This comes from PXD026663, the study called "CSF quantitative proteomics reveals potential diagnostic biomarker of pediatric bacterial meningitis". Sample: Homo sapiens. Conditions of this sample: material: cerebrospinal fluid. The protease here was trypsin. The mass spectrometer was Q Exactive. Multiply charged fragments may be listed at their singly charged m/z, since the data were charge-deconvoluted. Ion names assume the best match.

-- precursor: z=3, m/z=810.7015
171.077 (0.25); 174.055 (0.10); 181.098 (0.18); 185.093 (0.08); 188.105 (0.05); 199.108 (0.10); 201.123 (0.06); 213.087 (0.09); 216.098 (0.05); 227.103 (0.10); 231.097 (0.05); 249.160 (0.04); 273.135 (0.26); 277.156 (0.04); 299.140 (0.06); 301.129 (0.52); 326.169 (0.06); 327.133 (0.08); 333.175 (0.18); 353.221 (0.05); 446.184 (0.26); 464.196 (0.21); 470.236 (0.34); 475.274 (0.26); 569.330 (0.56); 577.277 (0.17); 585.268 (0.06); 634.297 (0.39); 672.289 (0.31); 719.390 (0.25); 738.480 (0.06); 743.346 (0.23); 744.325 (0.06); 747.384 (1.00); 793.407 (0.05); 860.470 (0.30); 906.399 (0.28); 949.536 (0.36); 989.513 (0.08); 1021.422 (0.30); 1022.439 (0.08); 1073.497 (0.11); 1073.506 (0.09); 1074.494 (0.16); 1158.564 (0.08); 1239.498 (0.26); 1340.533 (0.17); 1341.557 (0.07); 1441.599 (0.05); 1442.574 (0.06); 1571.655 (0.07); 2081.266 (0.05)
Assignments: 333.18 y3 | 470.24 y4 | 585.27 y5 | 672.29 y6 | 743.35 y7 | 906.40 y8 | 1021.42 y9 | 1239.50 y10 | 1340.53 y11 | 1441.60 y12 | 301.13 b2 | 464.20 b3 | 577.28 b4 | 634.30 b5 | 747.38 b6 | 860.47 b7 | 989.51 b8 | 446.18 b3-H2O | 273.14 a2 | 719.39 a6 | 213.09 internal-ET-H2O | 231.10 internal-ET | 249.16 internal-YI-CO | 277.16 internal-YI | 299.14 internal-YY-CO | 327.13 internal-YY
Proposed peptide: HYYIGIIETTW[Dioxidation]DYASDHGEK 0.90
Modified residues: dioxidation on W11
Formula: C110H152N26O37
Calculated monoisotopic mass: 2429.0812 Da
Matched intensity: 65%
Cleavages seen: 16 of 19
Protein match: Ceruloplasmin (CP, P00450)
Location: 23-42
Organism: Homo sapiens
Measured neutral mass: 2429.083 Da